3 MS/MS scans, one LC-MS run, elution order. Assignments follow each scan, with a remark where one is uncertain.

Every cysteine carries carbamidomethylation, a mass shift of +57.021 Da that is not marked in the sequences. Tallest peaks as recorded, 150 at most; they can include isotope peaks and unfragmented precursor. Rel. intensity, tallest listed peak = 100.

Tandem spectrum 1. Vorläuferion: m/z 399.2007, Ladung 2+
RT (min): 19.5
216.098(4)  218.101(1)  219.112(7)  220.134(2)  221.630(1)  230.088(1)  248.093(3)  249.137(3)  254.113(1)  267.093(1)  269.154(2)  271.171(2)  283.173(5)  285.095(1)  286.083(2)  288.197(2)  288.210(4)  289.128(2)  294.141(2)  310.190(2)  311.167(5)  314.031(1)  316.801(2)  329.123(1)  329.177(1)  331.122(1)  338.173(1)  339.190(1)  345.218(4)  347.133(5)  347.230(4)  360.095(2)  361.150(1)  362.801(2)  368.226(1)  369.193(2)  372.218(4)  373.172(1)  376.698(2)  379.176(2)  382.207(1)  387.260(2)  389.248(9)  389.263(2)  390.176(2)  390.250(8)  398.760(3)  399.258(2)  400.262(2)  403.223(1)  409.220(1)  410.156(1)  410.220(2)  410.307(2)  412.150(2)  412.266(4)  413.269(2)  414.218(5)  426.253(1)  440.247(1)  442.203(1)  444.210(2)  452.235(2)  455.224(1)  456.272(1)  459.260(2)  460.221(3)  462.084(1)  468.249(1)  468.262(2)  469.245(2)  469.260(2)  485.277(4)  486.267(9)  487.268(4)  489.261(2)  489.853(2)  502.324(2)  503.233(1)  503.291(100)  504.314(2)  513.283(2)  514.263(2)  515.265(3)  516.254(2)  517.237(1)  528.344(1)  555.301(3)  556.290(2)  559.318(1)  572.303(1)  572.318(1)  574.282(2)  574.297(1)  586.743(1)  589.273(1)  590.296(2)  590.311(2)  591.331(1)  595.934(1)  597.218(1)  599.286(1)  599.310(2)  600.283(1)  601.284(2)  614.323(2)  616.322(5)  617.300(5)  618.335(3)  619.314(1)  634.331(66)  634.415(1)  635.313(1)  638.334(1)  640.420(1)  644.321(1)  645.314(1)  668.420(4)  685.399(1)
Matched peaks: none
Interpretation: unidentified

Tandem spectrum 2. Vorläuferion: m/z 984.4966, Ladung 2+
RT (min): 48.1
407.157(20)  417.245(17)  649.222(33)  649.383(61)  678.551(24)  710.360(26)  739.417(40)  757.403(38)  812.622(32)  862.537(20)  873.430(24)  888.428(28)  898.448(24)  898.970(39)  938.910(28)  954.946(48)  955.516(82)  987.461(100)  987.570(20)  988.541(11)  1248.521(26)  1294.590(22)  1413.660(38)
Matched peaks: none
Interpretation: unassigned

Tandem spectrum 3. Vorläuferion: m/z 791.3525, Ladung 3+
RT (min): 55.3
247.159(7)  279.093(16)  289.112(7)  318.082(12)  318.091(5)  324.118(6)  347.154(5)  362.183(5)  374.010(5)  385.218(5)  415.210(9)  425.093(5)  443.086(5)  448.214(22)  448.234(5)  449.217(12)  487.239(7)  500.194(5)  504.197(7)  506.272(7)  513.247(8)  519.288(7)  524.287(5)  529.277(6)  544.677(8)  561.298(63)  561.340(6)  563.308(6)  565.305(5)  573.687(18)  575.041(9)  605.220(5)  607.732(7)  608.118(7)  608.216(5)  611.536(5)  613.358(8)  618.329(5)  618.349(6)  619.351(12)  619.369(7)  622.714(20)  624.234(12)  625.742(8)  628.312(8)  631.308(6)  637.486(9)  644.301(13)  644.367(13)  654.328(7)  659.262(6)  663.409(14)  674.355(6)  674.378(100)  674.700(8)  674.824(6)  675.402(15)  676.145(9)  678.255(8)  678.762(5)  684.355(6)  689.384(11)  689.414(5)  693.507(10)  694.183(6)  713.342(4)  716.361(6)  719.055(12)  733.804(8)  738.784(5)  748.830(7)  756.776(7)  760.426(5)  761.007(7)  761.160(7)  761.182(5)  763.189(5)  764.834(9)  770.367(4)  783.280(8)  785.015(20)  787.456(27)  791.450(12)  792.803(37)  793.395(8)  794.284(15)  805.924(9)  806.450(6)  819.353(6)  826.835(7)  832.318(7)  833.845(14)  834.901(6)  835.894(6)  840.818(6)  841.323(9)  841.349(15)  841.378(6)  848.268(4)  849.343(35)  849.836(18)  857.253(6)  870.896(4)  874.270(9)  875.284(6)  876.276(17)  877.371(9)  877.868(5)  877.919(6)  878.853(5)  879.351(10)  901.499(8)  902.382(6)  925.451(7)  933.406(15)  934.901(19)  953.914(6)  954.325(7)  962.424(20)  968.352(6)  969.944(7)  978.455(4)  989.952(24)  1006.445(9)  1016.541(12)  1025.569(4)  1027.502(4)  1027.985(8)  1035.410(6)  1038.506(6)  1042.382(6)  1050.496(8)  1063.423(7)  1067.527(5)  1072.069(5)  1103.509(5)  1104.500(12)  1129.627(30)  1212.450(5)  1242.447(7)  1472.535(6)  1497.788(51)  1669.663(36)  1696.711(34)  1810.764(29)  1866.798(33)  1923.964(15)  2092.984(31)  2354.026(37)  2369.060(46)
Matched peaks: none
Interpretation: no peptide assigned

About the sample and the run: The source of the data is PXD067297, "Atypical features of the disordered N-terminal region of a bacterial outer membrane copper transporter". This sample is of Caulobacter vibrioides NA1000 origin. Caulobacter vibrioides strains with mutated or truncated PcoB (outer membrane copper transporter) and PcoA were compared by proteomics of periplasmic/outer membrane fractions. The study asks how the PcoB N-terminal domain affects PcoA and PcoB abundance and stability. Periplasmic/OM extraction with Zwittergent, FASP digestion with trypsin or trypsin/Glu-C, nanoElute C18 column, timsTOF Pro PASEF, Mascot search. Recorded for this sample: strain: NA1000; medium: PYE. The proteins had been digested by trypsin. Mass spectrometer used: timsTOF Pro.